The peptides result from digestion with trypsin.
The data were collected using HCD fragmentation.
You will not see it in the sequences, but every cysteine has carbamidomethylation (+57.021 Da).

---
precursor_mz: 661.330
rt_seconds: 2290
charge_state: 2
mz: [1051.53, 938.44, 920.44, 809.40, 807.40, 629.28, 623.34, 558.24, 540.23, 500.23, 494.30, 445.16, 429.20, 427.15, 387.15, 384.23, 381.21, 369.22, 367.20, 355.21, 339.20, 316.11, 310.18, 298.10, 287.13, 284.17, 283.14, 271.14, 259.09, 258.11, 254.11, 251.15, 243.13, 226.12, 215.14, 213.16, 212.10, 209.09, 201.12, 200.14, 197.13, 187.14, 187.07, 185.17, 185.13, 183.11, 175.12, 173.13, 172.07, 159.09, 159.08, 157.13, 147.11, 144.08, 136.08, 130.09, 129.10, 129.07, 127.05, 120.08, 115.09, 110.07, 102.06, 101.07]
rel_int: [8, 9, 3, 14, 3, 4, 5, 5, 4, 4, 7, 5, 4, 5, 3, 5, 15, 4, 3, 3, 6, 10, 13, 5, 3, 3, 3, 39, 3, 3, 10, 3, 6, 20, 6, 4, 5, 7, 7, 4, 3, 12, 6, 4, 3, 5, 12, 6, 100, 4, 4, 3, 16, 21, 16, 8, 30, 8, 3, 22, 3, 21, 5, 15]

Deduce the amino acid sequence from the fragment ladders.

The precursor appears at m/z 661.330 with charge 2+; its neutral mass is 1320.645 Da.

y ladder, read from the C-terminal end, beginning with water plus a proton (19.018):
y1 147.11: +128.09 = K
y2 310.18: +163.07 = Y
y3 381.21: +71.03 = A
y4 494.30: +113.09 = L/I
y5 623.34: +129.04 = E
y? 809.40: +186.06 = a gap that may be W, or A + D, or E + G (this step gives no order)
y? 938.44: +129.04 = E
y? 1051.53: +113.09 = L/I
From the final y ion to the full peptide (MH+): 270.12 = an unassigned stretch

The b series goes from the N-terminus, and its starting value is a proton (1.007):
b? 172.07: +171.06 = a gap that may be G + N (this step gives no order)
b? 271.14: +99.07 = V
b? 384.23: +113.09 = L/I

The steps fix [171.06 Da]VLE[186.06 Da]ELAYK, where a mass stands for residues that they leave open. Mass does not tell L from I, so L stands for either.

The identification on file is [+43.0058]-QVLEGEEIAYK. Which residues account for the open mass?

The gap of 171.06 is [+43.0058]-Q, calculated 171.064.
The gap of 186.06 is GE, calculated 186.064.
The whole peptide comes to 1320.656 Da, against 1320.645 measured.

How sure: high
Peak assignments:
y1 147.11
y2 310.18
y3 381.21
y4 494.30
y5 623.34
y7 809.40
y8 938.44
y9 1051.53
b1 172.07
b2 271.14
b3 384.23
y1-18 129.10
y1-17 130.09
y8-18 920.44
b2-17 254.11
b3-17 367.20
a1 144.08
internal IA-28 157.13
internal EG-28 159.08
internal IA 185.13
internal VL-28 185.17
internal EG 187.07
internal VL 213.16
internal LE-28 215.14
internal LE 243.13
internal EE 259.09
internal EGE-18 298.10
internal EGE 316.11
internal LEGE 429.20
internal EGEE 445.16
immonium Q 101.07
immonium E 102.06
immonium Y 136.08